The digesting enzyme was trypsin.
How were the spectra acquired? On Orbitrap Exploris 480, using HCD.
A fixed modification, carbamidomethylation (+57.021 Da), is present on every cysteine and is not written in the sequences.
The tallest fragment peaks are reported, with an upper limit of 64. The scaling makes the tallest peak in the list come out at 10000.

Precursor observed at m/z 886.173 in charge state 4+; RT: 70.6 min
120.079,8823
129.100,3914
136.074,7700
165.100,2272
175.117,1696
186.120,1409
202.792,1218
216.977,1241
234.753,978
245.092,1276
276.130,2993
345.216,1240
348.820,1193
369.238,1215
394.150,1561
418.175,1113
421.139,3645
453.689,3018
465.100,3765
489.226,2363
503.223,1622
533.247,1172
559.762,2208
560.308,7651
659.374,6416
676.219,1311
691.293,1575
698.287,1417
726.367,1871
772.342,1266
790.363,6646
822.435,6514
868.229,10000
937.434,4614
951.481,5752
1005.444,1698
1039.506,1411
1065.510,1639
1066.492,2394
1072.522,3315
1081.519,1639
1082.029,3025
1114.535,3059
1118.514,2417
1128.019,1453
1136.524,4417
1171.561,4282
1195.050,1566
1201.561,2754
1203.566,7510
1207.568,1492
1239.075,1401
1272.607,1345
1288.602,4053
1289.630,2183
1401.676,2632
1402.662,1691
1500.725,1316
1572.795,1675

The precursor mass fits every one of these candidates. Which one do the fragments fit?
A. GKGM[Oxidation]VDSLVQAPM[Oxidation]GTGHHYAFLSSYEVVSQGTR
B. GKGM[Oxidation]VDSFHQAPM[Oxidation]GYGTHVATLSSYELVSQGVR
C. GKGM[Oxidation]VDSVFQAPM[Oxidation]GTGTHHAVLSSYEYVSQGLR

C
The matched b and y ions number 2 for A, 2 for B and 18 for C.

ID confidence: 0.99
Fragment assignments:
175.117 → y1
345.216 → y3
560.308 → y5
659.374 → y6
822.435 → y7
951.481 → y8
1114.535 → y9
1201.561 → y10
1288.602 → y11
1401.676 → y12
1500.725 → y13
1081.519 → y20(2+)
1203.566 → y22(2+)
1239.075 → y23(2+)
186.120 → b2
691.293 → b7
790.363 → b8
937.434 → b9
533.247 → b10(2+)
1136.524 → b11
1066.492 → b30(3+)
1072.522 → y20-H2O(2+)
1171.561 → y22-CH4SO(2+)
1195.050 → y22-NH3(2+)
726.367 → b8-CH4SO
772.342 → b8-H2O
1118.514 → b11-H2O
559.762 → b11-H2O(2+)
245.092 → internal-PM[Oxidation]
276.130 → internal-FQ
120.079 → F immonium
136.074 → Y immonium
1082.029 → y20(2+) 13C